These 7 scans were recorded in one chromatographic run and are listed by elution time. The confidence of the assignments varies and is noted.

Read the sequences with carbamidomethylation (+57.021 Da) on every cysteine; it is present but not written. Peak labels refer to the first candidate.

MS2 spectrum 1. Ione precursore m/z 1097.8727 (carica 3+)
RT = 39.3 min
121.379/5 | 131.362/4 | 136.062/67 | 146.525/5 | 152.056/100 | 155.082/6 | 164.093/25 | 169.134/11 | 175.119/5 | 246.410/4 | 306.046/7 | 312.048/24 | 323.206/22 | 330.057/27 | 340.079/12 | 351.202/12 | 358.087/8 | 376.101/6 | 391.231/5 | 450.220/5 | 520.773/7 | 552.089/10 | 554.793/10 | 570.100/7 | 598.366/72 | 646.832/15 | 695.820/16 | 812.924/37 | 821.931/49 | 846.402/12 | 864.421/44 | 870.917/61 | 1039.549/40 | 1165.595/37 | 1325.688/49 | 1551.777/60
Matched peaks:
155.082 → int. PG
175.119 → y1
351.202 → int. PGPV
391.231 → int. PPPV
554.793 → y10-H3PO4++
598.366 → y5
646.832 → y12-H3PO4++
695.820 → y12++
821.931 → y16-H3PO4++
846.402 → b9-H2O
864.421 → b9
870.917 → y16++
1039.549 → y9
1325.688 → b14
1551.777 → b16
Likeliest peptide: KYGGSVGSQPPPVAPEPGPVPSS[Phospho]PSQEPPTKR (confidence 0.80); else KYGGSVGSQPPPVAPEPGPVPS[Phospho]SPSQEPPTKR (confidence 0.10)
The fragments leave the site open.
Protein match: UBX domain-containing protein 1 (UBXN1, Q04323)

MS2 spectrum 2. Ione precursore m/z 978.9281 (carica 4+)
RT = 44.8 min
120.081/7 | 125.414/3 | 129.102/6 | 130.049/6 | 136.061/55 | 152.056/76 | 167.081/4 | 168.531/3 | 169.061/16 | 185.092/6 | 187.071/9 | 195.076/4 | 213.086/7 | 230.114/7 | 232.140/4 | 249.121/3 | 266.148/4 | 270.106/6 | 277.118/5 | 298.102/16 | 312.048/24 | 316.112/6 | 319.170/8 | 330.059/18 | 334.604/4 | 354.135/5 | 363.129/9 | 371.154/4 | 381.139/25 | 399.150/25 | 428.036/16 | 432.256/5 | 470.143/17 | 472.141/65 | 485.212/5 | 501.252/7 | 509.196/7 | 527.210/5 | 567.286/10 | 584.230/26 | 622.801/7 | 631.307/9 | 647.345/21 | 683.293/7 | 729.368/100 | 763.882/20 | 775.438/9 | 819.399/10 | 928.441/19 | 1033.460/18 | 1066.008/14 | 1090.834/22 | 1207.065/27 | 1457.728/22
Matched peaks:
120.081 → imm(F)
167.081 → int. SP-H2O
169.061 → b2-H2O
185.092 → int. SP
187.071 → b2
230.114 → int. TQ
232.140 → y2
249.121 → int. FE-CO
277.118 → int. FE
298.102 → b3-H2O
316.112 → b3
319.170 → y3
371.154 → int. SPAD
399.150 → b4-H2O
432.256 → y4
485.212 → int. AFEH
501.252 → y9-NH3++
527.210 → b5-H2O
567.286 → y10++
584.230 → b6-H2O
622.801 → y11-NH3++
631.307 → y11++
647.345 → y6
683.293 → b7-H2O
729.368 → y13++
763.882 → y14-H3PO4++
775.438 → y7
928.441 → y17-H3PO4++
1066.008 → y19-H3PO4++
1457.728 → y13
Likeliest peptide: EGETQGVAFEHESPADFQNSQS[Phospho]PVQDQDKSQLSGR (confidence 0.85); else EGETQGVAFEHESPADFQNS[Phospho]QSPVQDQDKSQLSGR (confidence 0.05)
The fragments leave the site open.
Protein match: RNA-binding protein 6 (RBM6, P78332) | Order not fixed by the main ion series: E1-G2, T4-S22, P23-V24, D26-D28, S30-Q31, G34-R35

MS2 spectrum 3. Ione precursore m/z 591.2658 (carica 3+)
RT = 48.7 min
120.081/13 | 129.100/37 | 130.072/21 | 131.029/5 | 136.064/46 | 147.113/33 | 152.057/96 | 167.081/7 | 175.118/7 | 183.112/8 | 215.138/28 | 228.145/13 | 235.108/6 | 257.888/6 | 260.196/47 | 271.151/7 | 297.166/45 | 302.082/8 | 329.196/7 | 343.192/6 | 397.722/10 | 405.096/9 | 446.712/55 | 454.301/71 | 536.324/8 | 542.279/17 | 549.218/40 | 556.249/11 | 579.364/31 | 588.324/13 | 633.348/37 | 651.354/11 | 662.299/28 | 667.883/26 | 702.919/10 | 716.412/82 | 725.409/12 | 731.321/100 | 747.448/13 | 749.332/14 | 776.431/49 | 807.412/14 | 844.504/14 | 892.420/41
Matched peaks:
147.113 → y1
228.145 → b2
260.196 → y2
297.166 → b3-H3PO4
397.722 → y8-H3PO4++
446.712 → y8++
454.301 → y4
549.218 → b5
651.354 → b7-H3PO4
662.299 → b6
731.321 → b7-H2O
749.332 → b7
892.420 → y8
Likeliest peptide: RAS[Phospho]PGLSMPSSS[Phospho]PPIK (confidence 0.50); else RAS[Phospho]PGLSMPSS[Phospho]SPPIK (confidence 0.25); else RAS[Phospho]PGLSMPS[Phospho]SSPPIK (confidence 0.20)
The fragments leave the site open.
Protein match: Krueppel-like factor 3 (KLF3, P57682)

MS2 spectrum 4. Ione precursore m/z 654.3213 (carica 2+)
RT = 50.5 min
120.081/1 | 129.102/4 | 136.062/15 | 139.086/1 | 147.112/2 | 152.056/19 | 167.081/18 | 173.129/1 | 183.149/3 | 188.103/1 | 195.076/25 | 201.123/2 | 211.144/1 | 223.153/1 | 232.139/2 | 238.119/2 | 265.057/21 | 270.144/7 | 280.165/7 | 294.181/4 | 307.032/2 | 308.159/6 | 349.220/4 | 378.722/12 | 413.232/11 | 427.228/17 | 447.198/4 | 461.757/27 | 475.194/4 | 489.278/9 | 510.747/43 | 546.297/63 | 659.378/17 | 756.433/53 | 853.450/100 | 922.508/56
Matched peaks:
173.129 → int. SI-CO
183.149 → int. IP-CO
201.123 → int. SI
211.144 → int. IP
232.139 → y2
265.057 → int. PS[Phospho]
270.144 → b3-H2O
378.722 → y8++
413.232 → y9-H3PO4++
461.757 → y10-H3PO4++
475.194 → int. IPS[Phospho]P
489.278 → y5
510.747 → y10++
546.297 → y6
659.378 → y7
756.433 → y8
922.508 → y10-H3PO4
Likeliest peptide: SSIPS[Phospho]PIGGSLGR (confidence 0.99)
Protein match: Transcription factor SOX-6 (SOX6, P35712) | Order not fixed by the main ion series: S1-I3, P4-S5, G9-L11, G12-R13

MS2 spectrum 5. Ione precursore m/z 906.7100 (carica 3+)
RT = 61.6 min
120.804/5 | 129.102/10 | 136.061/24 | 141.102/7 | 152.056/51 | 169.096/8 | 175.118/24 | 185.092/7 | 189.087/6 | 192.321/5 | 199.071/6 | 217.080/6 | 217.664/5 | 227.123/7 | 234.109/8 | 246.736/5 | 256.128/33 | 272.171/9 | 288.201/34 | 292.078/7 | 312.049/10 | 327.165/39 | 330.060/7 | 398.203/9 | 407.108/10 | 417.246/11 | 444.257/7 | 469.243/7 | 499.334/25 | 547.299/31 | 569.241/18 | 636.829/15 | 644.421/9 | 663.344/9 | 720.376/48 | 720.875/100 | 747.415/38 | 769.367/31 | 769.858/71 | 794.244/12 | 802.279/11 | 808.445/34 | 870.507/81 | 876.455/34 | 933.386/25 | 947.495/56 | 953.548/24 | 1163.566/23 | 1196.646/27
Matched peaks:
175.118 → y1
288.201 → y2
547.299 → y4
747.415 → y6
802.279 → b7-H2O
876.455 → y7
933.386 → b8
947.495 → y8
1163.566 → y10
Likeliest peptide: NSHS[Phospho]NSLISECMDSEAETVMQLR (confidence 0.35); else NS[Phospho]HSNSLISECMDSEAETVMQLR (confidence 0.35); else NSHSNS[Phospho]LISECMDSEAETVMQLR (confidence 0.20)
The fragments leave the site open.
Protein match: Neuron navigator 2 (NAV2, Q8IVL1)

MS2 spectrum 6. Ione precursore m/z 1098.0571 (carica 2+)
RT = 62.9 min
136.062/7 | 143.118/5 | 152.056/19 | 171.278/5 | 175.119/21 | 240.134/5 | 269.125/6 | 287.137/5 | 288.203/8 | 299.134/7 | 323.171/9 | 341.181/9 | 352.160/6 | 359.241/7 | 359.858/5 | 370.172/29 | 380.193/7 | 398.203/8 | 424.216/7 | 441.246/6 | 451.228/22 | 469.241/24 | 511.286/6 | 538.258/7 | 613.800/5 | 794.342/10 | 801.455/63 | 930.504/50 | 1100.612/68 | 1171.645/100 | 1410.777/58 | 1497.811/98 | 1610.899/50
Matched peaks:
175.119 → y1
269.125 → b4-H2O
287.137 → b4
288.203 → y2
359.241 → y3
370.172 → b5-H2O
469.241 → b6-H2O
801.455 → y8
930.504 → y9
1100.612 → y11
1171.645 → y12
1410.777 → y15-H3PO4
1497.811 → y16-H3PO4
1610.899 → y17-H3PO4
Likeliest peptide: AGSATVLSGS[Phospho]IAGLEGGSQLALR (confidence 0.95)
Protein match: Unconventional myosin-XVIIIa (MYO18A, Q92614) | Order not fixed by the main ion series: A1-A4, T5-I11, G13-L14, G16-L20

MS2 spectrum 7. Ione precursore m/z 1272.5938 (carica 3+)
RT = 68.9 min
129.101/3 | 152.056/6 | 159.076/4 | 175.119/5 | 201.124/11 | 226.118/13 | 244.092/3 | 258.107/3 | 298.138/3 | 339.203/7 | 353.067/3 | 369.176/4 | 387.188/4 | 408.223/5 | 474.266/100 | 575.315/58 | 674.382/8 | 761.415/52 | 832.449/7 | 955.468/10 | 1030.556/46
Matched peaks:
159.076 → int. SA
175.119 → y1
201.124 → a2
226.118 → int. PQ
258.107 → int. QE
298.138 → b3-H2O
339.203 → int. PQL
369.176 → b4-H2O
387.188 → b4
474.266 → y4
575.315 → y5
674.382 → y6
761.415 → y7
832.449 → y8
955.468 → y18++
1030.556 → y10
Likeliest peptide: DISAQEGASPASLMAMGTTSPQLSLSSS[Phospho]PTASVTPTTR (confidence 0.40); else DISAQEGASPASLMAMGTTSPQLSLS[Phospho]SSPTASVTPTTR (confidence 0.10); else DISAQEGASPASLMAMGTTSPQLSLSS[Phospho]SPTASVTPTTR (confidence 0.05)
The fragments leave the site open.

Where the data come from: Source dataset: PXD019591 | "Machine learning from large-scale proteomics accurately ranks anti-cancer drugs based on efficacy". This one is from Homo sapiens. Proteomic and phosphoproteomic profiling of a panel of AML, esophageal and hepatocellular carcinoma cell lines, each grown in three independent cultures, to train a machine learning model that ranks anti-cancer drugs by efficacy. Runs are basal profiles without drug treatment. The sample: material: cancer cell line. Proteins were proteolysed with trypsin. Data acquired on Q Exactive Plus.